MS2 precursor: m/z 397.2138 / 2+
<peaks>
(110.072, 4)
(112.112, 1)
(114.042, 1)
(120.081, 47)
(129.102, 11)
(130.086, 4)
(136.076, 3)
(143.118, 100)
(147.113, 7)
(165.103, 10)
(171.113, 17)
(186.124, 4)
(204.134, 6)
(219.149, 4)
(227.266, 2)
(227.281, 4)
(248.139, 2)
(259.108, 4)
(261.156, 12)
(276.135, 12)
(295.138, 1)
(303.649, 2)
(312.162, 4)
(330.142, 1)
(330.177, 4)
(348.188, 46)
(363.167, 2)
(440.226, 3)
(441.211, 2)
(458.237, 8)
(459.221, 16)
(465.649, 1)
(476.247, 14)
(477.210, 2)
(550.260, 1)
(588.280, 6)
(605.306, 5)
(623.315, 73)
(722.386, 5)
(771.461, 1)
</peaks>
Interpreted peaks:
mz,ion
143.118,a2
623.315,y6
120.081,Imm-F
348.188,y4
171.113,b2
459.221,y5-NH3
476.247,y5
261.156,y3
276.135,int FQ
129.102,y1-H2O
458.237,y5-H2O
147.113,y1
204.134,y2
605.306,y6-H2O
722.386,y7
312.162,y6²⁺
186.124,y2-H2O
130.086,y1-NH3
330.177,y4-H2O
303.649,y6-NH3²⁺
248.139,int FQ-CO
363.167,int FQS
330.142,int QSGG
Sequence: AVFQSGGK (99%)
Theoretical neutral mass: 792.4130 Da; Backbone bonds with an ion: 7 of 7; Termini: one end was not made by the enzyme; Residues the ladder does not order: none

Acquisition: Digestion protease: trypsin. For these spectra the fragmentation method was HCD.